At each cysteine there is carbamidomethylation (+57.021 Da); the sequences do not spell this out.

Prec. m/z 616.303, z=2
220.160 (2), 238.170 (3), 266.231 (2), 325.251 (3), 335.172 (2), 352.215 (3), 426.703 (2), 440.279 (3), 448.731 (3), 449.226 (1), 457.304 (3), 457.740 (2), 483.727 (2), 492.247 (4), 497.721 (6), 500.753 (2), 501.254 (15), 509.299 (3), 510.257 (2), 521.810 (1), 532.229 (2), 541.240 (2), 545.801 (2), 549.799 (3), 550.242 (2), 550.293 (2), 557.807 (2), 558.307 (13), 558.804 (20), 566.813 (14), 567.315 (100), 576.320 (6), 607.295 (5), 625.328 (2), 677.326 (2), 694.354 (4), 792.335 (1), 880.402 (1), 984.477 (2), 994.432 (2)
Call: R[+6.0201]R[+6.0201]DS[+79.9663]CLNSK[+4.0251]
Estimated probability: 99%
Other candidates: nothing close
Modified residues: a heavy SILAC label on R1, a heavy SILAC label on R2, phosphorylation on S4 and a SILAC label on K9
Chemical formula: C31[13C]12H75[2H]4N18O19PS
Calculated monoisotopic mass: 1230.5881 Da
Share of listed intensity explained: 60%
Peak identities:
220.160 2 y2-H2O
238.170 3 y2
266.231 2 none
325.251 3 b2
335.172 2 b5-H3PO4^2+
352.215 3 y3
426.703 2 none
440.279 3 b3
448.731 3 b7-H3PO4^2+
449.226 1 none
457.304 3 none
457.740 2 none
483.727 2 none
492.247 4 b8-H3PO4^2+
497.721 6 b7^2+
500.753 2 none
501.254 15 none
509.299 3 b4-H3PO4
510.257 2 none
521.810 1 none
532.229 2 b8-H2O^2+
541.240 2 b8^2+
545.801 2 none
549.799 3 none
550.242 2 none
550.293 2 none
557.807 2 none
558.307 13 none
558.804 20 none
566.813 14 none
567.315 100 precursor-H3PO4^2+
576.320 6 none
607.295 5 precursor-H2O^2+
625.328 2 y5
677.326 2 none
694.354 4 y6-H3PO4
792.335 1 y6
880.402 1 b6
984.477 2 none
994.432 2 b7

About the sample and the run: Material from Homo sapiens was analysed. Experimental condition: strain: Jurkat (CD22BBz CAR clone) co-incubated with NALM6; material: cells; time: 15 min co-incubation; extract: phosphopeptides (TiO2 and Fe-NTA enrichment); fraction: high pH fraction 11. Digestion: trypsin. The mass spectrometer used was Q Exactive HF-X, with HCD as the fragmentation method.